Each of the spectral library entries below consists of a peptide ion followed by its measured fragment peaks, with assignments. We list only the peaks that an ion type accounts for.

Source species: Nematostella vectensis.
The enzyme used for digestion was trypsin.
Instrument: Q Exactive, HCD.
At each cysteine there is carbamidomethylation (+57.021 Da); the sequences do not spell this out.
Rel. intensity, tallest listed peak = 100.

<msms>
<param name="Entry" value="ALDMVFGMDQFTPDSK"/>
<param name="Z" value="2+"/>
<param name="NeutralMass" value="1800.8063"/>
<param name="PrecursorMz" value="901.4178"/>
<x>129.1030 157.1341 185.1292 231.1145 234.1457 247.0753 249.1246 300.1566 346.1444 403.2029 431.1961 446.2261 530.2639 547.2776 937.4297 1125.4941 1272.5621</x>
<h>11 22 21 21 49 17 16 100 19 12 22 86 18 29 12 46 63</h>
<ann>"y1-H2O" "a2" "b2" "internal-FT-H2O" "y2" "internal-DM" "internal-FT" "b3" "internal-DMV" "a4" "b4" "y4" "b5" "y5" "y8" "y10" "y11"</ann>
</msms>
Confidence: almost certain

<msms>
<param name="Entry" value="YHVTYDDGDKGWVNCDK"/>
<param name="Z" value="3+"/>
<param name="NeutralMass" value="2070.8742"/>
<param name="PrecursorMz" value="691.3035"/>
<x>147.1132 173.1292 201.1241 209.1404 237.1339 244.1300 262.1406 273.1357 301.1306 400.1996 422.1717 501.2481 503.7447 536.2154 589.7675 635.2836 636.9461 647.2791 685.6294 786.3275 821.3645 836.8516 878.3850 886.3862 894.3669 1066.4150 1178.5262</x>
<h>10 4 6 9 7 7 8 22 100 28 12 4 6 20 9 15 12 8 4 7 7 20 25 22 4 4 5</h>
<ann>"y1" "internal-VT-CO" "internal-VT" "internal-HV-CO" "internal-HV" "y2-H2O" "y2" "a2" "b2" "b3" "y3" "b4" "y8^2" "y4" "y10^2" "y5" "y16^3" "y11^2" "prec-NH3^3" "y13^2" "y6" "y14^2" "y7" "y15^2" "b7" "b9" "y10"</ann>
</msms>
Confidence: almost certain